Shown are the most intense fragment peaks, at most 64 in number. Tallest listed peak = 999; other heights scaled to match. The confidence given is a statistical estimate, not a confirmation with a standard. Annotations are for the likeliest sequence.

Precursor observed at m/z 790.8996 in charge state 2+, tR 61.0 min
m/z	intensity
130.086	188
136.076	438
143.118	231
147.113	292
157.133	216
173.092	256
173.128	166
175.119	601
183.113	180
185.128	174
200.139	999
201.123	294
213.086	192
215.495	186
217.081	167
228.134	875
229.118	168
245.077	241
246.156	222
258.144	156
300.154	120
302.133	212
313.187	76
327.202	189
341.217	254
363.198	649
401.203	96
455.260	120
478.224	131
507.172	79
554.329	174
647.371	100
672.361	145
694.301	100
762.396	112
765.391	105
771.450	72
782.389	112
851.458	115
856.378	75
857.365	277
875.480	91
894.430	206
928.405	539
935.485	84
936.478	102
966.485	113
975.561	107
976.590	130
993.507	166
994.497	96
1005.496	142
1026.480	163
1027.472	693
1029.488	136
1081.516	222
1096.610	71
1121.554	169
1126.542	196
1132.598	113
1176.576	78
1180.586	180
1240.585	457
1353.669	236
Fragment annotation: y1 +R = 175.12, y3 +TS = 363.20, y4 +N(deam) = 478.22, y6 +SE = 694.30, y7 +Y = 857.37, y8 +A = 928.41, y9 +V = 1027.47, y10 +V = 1126.54, y11 +N = 1240.59, y12 +I = 1353.67, b2 +NI = 228.13, b3 +I = 341.22, b4 +N = 455.26, b5 +V = 554.33, a2 = 200.14, p-NH3(2+) = 782.39, int(SE) = 217.08, int(EN(deam)) = 245.08, int(NVV) = 313.19, int(INV) = 327.20, Imm-Y = 136.08
Likeliest peptide: NIINVVAYSEN(deam)TSR
Confidence: 99%
Next best: none found
Modified residues: deamidation on N11
Error: +0.3 ppm
Matched intensity: 54%
Cleavages seen: 10 of 13
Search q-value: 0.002
Measured neutral mass: 1579.785 Da

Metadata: The proteins underwent trypsin digestion. The experiment used Q Exactive as its mass spectrometer.